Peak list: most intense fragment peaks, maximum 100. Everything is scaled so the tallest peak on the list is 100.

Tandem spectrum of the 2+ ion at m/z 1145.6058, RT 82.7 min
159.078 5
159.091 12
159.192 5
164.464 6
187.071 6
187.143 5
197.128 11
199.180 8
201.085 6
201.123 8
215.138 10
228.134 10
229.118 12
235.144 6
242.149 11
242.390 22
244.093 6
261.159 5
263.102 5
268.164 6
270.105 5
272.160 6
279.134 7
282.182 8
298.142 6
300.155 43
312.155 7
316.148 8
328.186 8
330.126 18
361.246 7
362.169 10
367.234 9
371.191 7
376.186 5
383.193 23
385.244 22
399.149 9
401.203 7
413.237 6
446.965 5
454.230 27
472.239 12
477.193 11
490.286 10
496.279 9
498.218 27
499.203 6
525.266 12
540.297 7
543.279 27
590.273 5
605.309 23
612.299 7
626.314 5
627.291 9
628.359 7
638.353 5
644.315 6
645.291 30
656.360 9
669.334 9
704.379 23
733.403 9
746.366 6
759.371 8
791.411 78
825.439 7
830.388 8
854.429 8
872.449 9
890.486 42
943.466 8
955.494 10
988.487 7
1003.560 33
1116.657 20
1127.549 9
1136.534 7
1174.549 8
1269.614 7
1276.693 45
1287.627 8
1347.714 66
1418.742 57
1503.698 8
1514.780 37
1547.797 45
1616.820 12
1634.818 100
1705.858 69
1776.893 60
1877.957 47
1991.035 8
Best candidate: IN[Deamidated]ALTAASEAAC[Carbamidomethyl]LIVSVDETIK - secure
Mods: deamidation on N2 and carbamidomethylation on C12
Elemental formula: C98H168N24O36S
Precursor mass error: +8.6 ppm
Protein match: T-complex protein 1 subunit eta (CCT7, Q99832)
Position in protein: 500-521
Species: Homo sapiens
Neutral mass: 2289.197 Da
Fragment assignments: 187.07: internal N[Deamidated]A; 187.14: internal LT-CO; 197.13: internal LT-H2O; 201.09: internal EA; 201.12: a2+; 215.14: internal LT; 229.12: b2+; 272.16: a3+; 300.16: b3+; 361.25: y3+; 385.24: a4+; 401.20: internal N[Deamidated]ALT; 413.24: b4+; 490.29: y4+; 496.28: b5-H2O+; 605.31: y5+; 638.35: b7-H2O+; 656.36: b7+; 704.38: y6+; 791.41: y7+; 854.43: b9-H2O+; 872.45: b9+; 890.49: y8+; 943.47: b10+; 1003.56: y9+; 1116.66: y10+; 1174.55: b12+; 1269.61: b13-H2O+; 1276.69: y11+; 1287.63: b13+; 1347.71: y12+; 1418.74: y13+; 1547.80: y14+; 1616.82: y15-H2O+; 1634.82: y15+; 1705.86: y16+; 1776.89: y17+; 1877.96: y18+; 1991.04: y19+

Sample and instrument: The sample material stems from Homo sapiens. Proteolysis: trypsin. Fragmentation by HCD.